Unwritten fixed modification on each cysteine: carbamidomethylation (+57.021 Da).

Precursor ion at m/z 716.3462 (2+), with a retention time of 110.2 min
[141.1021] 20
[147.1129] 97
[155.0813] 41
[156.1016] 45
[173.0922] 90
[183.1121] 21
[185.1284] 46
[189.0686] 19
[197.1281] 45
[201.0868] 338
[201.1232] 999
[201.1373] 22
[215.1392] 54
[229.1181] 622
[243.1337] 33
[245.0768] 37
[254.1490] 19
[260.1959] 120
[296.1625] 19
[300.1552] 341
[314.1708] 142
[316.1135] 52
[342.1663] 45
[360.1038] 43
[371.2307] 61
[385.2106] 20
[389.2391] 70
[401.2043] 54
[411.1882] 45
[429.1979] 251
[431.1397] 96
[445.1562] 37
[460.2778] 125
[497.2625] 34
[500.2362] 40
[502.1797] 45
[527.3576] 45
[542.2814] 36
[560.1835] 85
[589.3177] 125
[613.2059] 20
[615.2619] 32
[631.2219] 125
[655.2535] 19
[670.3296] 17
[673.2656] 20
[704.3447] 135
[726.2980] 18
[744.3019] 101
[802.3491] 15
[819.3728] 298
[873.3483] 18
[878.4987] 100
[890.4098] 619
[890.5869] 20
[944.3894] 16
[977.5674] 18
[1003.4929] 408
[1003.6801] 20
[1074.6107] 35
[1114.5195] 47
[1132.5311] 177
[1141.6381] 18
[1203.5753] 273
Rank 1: DIAELADDEAEIK
Match confidence: 99%
Alternative assignments: n/a
Formula: C60H98N14O26
Precursor mass error: +0.1 ppm
Explained intensity: 84%
Bonds covered: 11 of 12
Protein: Chromosome partition protein Smc (B9G79_17490, A0A1Z3NCN8)
Position in protein: 147-159
Precursor neutral mass: 1430.678 Da
Order taken from the database: D1-I2
Peak labels:
201.1232: a2
229.1181: b2
890.4098: y8
1003.4929: y9
300.1552: b3
201.0868: internal AE
819.3728: y7
1203.5753: y11
429.1979: b4
1132.5311: y10
314.1708: internal IAE
704.3447: y6
589.3177: y5
460.2778: y4
260.1959: y2
147.1129: y1
431.1397: internal ADDE
173.0922: internal AE-28
389.2391: y3
371.2307: y3-18
215.1392: internal EL-28
401.2043: a4
316.1135: internal DEA
1114.5195: y10-18
185.1284: internal IA
411.1882: b4-18
360.1038: internal DDE
445.1562: internal DEAE
245.0768: internal DE
542.2814: b5
243.1337: internal EL
385.2106: internal AELA
296.1625: internal IAE-18
802.3491: y7-17

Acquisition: The sample: organism: Bdellovibrio bacteriovorus; material: cells; extract: whole cell extract; method: Q Exactive, HCD, 120 min gradient. Protease: trypsin. Spectra were acquired by HCD fragmentation.